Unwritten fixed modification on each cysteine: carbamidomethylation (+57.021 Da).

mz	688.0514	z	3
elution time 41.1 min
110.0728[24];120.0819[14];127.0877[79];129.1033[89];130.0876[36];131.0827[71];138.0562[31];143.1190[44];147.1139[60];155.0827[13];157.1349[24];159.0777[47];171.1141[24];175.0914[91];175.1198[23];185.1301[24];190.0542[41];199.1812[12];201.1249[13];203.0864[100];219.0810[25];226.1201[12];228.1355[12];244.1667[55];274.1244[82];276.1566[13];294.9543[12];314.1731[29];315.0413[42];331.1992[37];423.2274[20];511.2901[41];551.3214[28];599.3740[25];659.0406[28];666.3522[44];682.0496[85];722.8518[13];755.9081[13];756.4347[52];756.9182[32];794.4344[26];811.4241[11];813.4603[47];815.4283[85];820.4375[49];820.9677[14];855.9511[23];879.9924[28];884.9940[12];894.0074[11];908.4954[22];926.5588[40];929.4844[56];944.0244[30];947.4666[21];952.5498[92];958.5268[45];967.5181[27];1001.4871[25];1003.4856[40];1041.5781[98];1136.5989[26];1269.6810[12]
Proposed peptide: SAGASRIIGIDLNKDKFEK
Posterior probability: 0.99
Modifications: none
Molecular formula: C90H152N26O29
Calculated mass: 2061.1219 Da
Mass error: +5.1 ppm
Share of listed intensity explained: 49%
Cleavages seen: 13 of 18
Protein's organism: Homo sapiens
Residues the ladder does not order: G3-I8
Matched peaks:
1041.5781 → b11
952.5498 → y17(2+)
129.1033 → y1-18
682.0496 → prec-18(3+)
131.0827 → a2
147.1139 → y1
756.4347 → b8
159.0777 → b2
813.4603 → b9
958.5268 → b18(2+)
143.1190 → internal IG-28
666.3522 → y5
511.2901 → y8(2+)
926.5588 → b10
130.0876 → y1-17
944.0244 → y17-17(2+)
659.0406 → y18(3+)
551.3214 → y4
879.9924 → y15-17(2+)
1136.5989 → y9
794.4344 → y6
171.1141 → internal IG
908.4954 → y7
423.2274 → y3
120.0819 → imm F
276.1566 → y2
884.9940 → b17-18(2+)
228.1355 → internal LN
894.0074 → b17(2+)

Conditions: The analysed material came from Homo sapiens. The proteins were cleaved with trypsin. Fragment ions were generated by HCD.